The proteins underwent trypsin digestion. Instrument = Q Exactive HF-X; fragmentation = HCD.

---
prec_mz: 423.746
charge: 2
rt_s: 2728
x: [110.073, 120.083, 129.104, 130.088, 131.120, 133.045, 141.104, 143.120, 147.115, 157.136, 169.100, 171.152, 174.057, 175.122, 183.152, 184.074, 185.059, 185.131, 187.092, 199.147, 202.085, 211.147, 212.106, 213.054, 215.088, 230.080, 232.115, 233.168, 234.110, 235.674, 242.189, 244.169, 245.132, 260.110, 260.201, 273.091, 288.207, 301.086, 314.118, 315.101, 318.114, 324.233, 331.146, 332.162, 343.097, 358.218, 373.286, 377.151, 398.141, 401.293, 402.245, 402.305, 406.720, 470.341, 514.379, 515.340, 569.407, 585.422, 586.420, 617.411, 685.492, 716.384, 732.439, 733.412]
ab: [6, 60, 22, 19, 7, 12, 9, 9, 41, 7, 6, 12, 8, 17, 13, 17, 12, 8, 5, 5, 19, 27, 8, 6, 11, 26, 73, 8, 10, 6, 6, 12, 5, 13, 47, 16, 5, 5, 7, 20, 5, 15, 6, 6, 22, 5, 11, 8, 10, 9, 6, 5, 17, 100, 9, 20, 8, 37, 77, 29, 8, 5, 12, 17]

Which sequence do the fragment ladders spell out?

The precursor sits at m/z 423.746 with charge 2+, so the neutral mass is 845.477 Da.

Reading from the C-terminal end, the y series starts at water plus a proton (19.018):
y1 147.115: +128.097 = K
y2 260.201: +113.086 = L/I
y3 373.286: +113.085 = L/I
y4 470.341: +97.055 = P
y5 617.411: +147.070 = F
y6 732.439: +115.028 = D
From the last y ion up to MH+: 114.05 = N

b ladder as read from the N-terminus, with a proton (1.007) as the base:
b2 230.080: +229.073 = a gap that fits D + N (order open)
b3 377.151: +147.071 = F

The spectrum matches NDFPILK, whose calculated mass is 845.465 Da. These steps cannot tell L from I.

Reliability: 0.99
Interpreted peaks: 470.341 = y4, 120.083 = immonium F, 260.201 = y2, 147.115 = y1, 617.411 = y5, 230.080 = b2, 129.104 = y1-H2O, 202.085 = a2, 130.088 = y1-NH3, 324.233 = int PIL, 732.439 = y6, 373.286 = y3, 377.151 = b3, 235.674 = y4++, 242.189 = y2-H2O, 213.054 = b2-NH3, 358.218 = int FPI